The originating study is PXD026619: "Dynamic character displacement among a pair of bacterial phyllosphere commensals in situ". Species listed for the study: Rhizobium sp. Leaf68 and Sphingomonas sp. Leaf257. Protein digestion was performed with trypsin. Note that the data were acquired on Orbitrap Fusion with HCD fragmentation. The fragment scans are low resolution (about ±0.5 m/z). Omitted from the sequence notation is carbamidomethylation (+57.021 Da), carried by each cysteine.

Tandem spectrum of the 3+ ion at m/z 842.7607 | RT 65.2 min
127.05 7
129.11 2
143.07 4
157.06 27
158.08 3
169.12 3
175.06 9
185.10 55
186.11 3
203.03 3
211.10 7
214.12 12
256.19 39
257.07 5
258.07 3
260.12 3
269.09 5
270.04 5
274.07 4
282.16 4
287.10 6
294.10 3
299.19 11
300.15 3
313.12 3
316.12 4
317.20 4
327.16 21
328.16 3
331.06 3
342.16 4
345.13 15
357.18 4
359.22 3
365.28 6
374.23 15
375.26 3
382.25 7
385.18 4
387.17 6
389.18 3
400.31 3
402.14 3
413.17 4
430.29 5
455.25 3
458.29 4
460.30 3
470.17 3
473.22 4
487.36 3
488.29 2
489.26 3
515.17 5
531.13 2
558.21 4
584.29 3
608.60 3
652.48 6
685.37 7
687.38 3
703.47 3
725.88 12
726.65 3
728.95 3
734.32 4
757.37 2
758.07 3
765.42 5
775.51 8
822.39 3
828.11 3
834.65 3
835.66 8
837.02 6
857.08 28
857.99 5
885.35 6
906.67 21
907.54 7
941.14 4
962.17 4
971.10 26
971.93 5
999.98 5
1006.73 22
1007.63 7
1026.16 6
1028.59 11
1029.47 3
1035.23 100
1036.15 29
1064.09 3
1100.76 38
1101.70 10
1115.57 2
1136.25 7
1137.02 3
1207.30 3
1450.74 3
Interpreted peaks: 157.06 -> y1-H2O or a2 | 175.06 -> y1 | 185.10 -> b2 | 256.19 -> b3 | 299.19 -> a4 | 327.16 -> b4 | 345.13 -> y6++ | 357.18 -> y3-NH3 | 374.23 -> y3 | 375.26 -> y3 M+1 | 458.29 -> b5 | 489.26 -> y4 | 515.17 -> b6 | 652.48 -> y12++ | 725.88 -> y13++ | 775.51 -> y14++ | 857.08 -> y15++ | 906.67 -> y16++ | 971.10 -> y17++ | 1006.73 -> y18++ | 1028.59 -> y9 | 1029.47 -> y9 M+1 | 1035.23 -> y19++ | 1100.76 -> y20++ | 1115.57 -> y10 | 1450.74 -> y13
Best candidate: IAAAMGAEVYVFSTSPNKAEDAKR [99%]
Molecular formula: C110H176N30O36S | Calculated monoisotopic mass: 2525.2584 Da | Precursor mass error: +0.7 ppm | Explained intensity: 59% | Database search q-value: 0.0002 | Precursor neutral mass: 2525.260 Da | Stretches of unproven order: I1-A2, S13-T14, P16-K18, A19-E20, A22-K23